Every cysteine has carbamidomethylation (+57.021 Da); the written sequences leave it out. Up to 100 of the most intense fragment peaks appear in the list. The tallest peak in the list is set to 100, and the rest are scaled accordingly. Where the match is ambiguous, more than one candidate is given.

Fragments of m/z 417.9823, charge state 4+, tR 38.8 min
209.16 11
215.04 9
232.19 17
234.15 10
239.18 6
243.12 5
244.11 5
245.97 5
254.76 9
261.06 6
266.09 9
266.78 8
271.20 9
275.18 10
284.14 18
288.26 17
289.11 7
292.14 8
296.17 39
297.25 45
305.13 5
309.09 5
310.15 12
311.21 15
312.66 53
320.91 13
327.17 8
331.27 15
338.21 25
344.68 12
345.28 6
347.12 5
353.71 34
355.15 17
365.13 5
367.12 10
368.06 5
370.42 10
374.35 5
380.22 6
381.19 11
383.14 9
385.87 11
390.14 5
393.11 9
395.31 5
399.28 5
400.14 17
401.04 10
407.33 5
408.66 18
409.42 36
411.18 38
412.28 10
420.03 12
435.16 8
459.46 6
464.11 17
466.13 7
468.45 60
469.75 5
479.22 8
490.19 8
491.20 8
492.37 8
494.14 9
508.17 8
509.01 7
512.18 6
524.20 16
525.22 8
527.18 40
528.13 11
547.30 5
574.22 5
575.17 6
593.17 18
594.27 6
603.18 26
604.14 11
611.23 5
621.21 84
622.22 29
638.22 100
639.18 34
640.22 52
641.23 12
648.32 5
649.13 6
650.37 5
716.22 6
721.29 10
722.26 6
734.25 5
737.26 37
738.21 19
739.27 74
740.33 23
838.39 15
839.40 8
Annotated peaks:
254.76  b5²⁺
266.09  y2-H2O
284.14  y2
311.21  b6²⁺
312.66  y9³⁺
355.15  y3
383.14  a4
393.11  b4-H2O
411.18  b4
412.28  b4 isotope
468.45  y9²⁺
508.17  b5
527.18  y5
528.13  y5 isotope
603.18  b6-H2O
604.14  b6-H2O isotope
621.21  b6
640.22  y6
641.23  y6 isotope
721.29  y7-H2O
734.25  b7
739.27  y7
740.33  y7 isotope
838.39  y8
839.40  y8 isotope
Proposed sequence: GDHTPIIPVVIGDAHK (0.99)
Chemical formula: C75H121N21O22; Theoretical neutral mass: 1667.8995 Da; Error: +0.4 ppm; Source protein: 8-amino-7-oxononanoate synthase 2 (bioF, P53556); Location: 314-329; Species: Bacillus subtilis; Measured neutral mass: 1667.900 Da

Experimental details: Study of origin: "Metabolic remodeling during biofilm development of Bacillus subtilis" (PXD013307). Source organism: Bacillus subtilis subsp. subtilis NCIB 3610 = ATCC 6051 = DSM 10. Conditions of this sample: strain: NCIB 3610; material: pellicle biofilm cells; time: 32 h. Cleaved with trypsin. MS/MS fragmentation: HCD. Fragments were measured at unit resolution, so match them within 0.5 m/z.